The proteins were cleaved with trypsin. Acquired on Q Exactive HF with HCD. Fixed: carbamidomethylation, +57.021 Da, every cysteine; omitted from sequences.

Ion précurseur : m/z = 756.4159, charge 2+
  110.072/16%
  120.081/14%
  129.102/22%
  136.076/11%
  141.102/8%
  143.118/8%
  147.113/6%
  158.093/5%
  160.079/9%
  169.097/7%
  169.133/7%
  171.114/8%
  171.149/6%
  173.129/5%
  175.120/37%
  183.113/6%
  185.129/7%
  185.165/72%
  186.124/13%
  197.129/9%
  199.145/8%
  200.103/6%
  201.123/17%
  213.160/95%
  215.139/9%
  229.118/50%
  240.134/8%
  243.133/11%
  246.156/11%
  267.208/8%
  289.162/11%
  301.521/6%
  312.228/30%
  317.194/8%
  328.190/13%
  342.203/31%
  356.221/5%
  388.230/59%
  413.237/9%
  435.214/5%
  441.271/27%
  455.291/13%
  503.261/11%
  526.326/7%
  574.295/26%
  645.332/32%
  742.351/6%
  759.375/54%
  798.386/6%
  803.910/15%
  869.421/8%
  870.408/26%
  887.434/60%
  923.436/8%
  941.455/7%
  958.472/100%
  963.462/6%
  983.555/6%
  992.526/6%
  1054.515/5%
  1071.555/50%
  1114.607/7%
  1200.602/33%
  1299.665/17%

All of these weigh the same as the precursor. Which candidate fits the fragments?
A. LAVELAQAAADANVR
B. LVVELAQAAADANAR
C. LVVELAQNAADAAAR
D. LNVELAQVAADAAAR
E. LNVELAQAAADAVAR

C; LVVELAQNAADAAAR. b and y ions matched in the spectrum: 7 for A, 11 for B, 16 for C, 7 for D and 2 for E.

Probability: 99%
Fragment ions:
158.093  y1-NH3
171.149  internal VV-CO
175.120  y1
185.129  internal LA
185.165  a2
199.145  internal VV
200.103  internal AQ
201.123  internal VE-CO
213.160  b2
215.139  internal EL-CO
229.118  internal VE
243.133  internal EL
246.156  y2
312.228  b3
317.194  y3
328.190  internal VVE
342.203  internal VEL
388.230  y4
413.237  internal VELA
435.214  y9-H2O++
441.271  b4
503.261  y5
574.295  y6
645.332  y7
742.351  y8-NH3
759.375  y8
869.421  y9-H2O
870.408  y9-NH3
887.434  y9
958.472  y10
1071.555  y11
1200.602  y12
1299.665  y13